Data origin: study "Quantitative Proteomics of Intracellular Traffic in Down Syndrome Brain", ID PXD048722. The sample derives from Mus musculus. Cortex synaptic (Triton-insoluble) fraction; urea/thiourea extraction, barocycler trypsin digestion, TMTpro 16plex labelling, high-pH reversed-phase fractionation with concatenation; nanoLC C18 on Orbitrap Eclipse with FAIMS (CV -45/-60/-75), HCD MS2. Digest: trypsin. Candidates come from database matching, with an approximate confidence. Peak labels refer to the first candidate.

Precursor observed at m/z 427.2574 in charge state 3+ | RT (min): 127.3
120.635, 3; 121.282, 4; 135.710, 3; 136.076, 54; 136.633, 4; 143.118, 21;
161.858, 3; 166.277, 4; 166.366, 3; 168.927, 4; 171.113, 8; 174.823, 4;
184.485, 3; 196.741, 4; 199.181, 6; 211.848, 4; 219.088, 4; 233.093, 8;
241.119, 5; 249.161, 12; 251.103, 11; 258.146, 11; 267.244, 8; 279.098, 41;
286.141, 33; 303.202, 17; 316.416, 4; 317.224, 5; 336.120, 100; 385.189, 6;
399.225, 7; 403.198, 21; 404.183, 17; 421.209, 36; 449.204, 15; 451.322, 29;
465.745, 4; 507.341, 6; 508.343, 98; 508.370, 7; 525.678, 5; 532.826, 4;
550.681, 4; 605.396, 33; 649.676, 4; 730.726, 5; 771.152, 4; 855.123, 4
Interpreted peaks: 451.322 (y1); 508.343 (y2); 605.396 (y3); 303.202 (y3(2+)); 279.098 (b2); 336.120 (b3); 449.204 (b4); 251.103 (a2); 421.209 (a4); 143.118 (int. GI-CO); 171.113 (int. GI); 286.141 (int. DGI); 399.225 (int. DGII); 136.076 (immonium Y)
Peptide: YDGIILPGK(tmtpro)
Estimated confidence: 0.99
Formula: C54[13C]7H99N11[15N]2O16
Error: -0.4 ppm
Explained intensity: 72%
Bond coverage: 6 of 8
Species: Mus musculus
Precursor neutral mass: 1278.750 Da
Order not fixed by the main ion series: Y1-D2